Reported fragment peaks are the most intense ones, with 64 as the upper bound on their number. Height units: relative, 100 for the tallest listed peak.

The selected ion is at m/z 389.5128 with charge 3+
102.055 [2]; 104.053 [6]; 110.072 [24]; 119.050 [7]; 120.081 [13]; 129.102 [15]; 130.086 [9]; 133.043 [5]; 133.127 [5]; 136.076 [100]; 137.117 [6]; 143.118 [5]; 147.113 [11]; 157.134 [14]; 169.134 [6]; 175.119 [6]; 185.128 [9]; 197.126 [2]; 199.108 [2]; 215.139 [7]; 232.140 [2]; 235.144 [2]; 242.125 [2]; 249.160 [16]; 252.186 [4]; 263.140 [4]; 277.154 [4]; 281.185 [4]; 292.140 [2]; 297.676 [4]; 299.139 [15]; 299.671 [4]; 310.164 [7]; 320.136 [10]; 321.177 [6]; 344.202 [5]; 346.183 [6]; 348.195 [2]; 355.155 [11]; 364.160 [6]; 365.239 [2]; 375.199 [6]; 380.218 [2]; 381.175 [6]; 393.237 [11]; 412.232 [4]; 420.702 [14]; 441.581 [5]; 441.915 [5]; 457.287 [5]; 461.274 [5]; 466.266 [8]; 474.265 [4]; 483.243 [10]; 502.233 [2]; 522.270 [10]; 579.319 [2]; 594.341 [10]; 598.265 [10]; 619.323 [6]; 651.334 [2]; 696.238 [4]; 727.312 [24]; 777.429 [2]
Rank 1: YYIEDHNGR
Match confidence: 99%
Other contenders: none in contention
Chemical formula: C51H71N15O17; Calculated mass: 1165.5152 Da; Organism: Homo sapiens; Residues the ladder does not order: none
Ion assignments: 175.119 (y1 +R), 232.140 (y2 +G), 346.183 (y3 +N), 483.243 (y4 +H), 242.125 (y4^2), 598.265 (y5 +D), 727.312 (y6 +E), 364.160 (y6^2), 420.702 (y7^2 +I), 502.233 (y8^2 +Y), 355.155 (y6-H2O^2), 299.139 (a2), 249.160 (internal-YI-CO), 277.154 (internal-YI), 102.055 (imm(E)), 110.072 (imm(H)), 136.076 (imm(Y))

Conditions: Source species: Homo sapiens. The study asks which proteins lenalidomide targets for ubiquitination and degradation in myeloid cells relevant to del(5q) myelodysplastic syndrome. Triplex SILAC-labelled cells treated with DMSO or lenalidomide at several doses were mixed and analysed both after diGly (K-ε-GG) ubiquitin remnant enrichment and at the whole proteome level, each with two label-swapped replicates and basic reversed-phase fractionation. Sample conditions: extract: whole proteome; method: triplex SILAC (light/medium/heavy), basic reversed-phase fractionation, Q Exactive; silac mix: light DMSO, medium lenalidomide 1 uM, heavy lenalidomide 10 uM; fraction: 11. The fragments were produced by HCD.